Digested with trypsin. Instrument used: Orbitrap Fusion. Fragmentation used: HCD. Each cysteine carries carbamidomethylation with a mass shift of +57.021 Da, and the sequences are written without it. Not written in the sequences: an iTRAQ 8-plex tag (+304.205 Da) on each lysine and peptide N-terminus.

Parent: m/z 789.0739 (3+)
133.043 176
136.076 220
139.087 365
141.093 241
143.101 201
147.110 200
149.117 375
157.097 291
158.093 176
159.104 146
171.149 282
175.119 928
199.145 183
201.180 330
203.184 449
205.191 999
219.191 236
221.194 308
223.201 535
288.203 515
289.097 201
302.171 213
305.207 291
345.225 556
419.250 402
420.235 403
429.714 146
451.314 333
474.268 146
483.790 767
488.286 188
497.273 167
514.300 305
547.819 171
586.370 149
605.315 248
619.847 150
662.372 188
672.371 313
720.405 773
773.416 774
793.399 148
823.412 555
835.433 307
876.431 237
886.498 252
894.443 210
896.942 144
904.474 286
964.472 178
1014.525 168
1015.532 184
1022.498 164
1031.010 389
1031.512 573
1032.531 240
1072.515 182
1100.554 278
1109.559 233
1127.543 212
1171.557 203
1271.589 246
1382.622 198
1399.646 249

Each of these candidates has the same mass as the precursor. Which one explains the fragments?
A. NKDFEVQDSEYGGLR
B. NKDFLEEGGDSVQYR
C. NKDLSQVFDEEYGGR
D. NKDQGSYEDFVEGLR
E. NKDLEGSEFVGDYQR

NKDQGSYEDFVEGLR, option D.

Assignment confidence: firm
Fragment ions:
136.076	imm(Y)
158.093	y1-NH3
175.119	y1
288.203	y2
345.225	y3
419.250	b1
474.268	y4
483.790	b3²⁺
547.819	b4²⁺
619.847	b6²⁺
720.405	y6
823.412	b9²⁺
835.433	y7
896.942	b10²⁺
964.472	y8
1031.010	b13-NH3²⁺
1031.512	b13-NH3²⁺ 13C
1127.543	y9
1271.589	y11
1382.622	y12-NH3
1399.646	y12